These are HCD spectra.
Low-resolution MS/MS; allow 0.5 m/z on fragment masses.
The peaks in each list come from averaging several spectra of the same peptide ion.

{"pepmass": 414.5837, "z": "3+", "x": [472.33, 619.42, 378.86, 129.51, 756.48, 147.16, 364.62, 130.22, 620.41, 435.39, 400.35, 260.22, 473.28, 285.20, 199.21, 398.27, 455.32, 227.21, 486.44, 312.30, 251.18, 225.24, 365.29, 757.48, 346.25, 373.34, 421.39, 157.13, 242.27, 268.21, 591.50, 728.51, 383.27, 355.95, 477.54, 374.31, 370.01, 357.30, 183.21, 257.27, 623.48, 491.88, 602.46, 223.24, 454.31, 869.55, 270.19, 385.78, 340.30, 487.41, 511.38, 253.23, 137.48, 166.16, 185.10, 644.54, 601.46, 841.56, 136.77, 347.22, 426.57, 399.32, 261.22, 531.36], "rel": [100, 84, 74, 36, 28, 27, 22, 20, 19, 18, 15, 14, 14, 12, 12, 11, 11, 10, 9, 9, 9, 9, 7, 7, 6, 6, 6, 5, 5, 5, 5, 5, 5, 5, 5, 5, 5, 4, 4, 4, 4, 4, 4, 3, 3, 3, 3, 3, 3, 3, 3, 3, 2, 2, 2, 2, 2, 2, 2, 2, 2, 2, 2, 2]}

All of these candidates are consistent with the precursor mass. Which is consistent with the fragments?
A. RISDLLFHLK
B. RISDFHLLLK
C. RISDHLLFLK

Answer: B
Counting the matched b and y ions gives 10 for A, 17 for B and 9 for C.

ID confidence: 0.99
Peak labels:
147.16 → y1 +K
260.22 → y2 +L
373.34 → y3 +L
486.44 → y4 +L
623.48 → y5 +H
312.30 → y5^2+
385.78 → y6^2+ +F
270.19 → b2 +RI
357.30 → b3 +S
472.33 → b4 +D
619.42 → b5 +F
756.48 → b6 +H
378.86 → b6^2+
869.55 → b7 +L
435.39 → b7^2+
491.88 → b8^2+ +L
130.22 → y1-17
340.30 → b3-17
454.31 → b4-18
455.32 → b4-17
473.28 → b4 isotope
487.41 → y4 isotope
620.41 → b5 isotope
757.48 → b6 isotope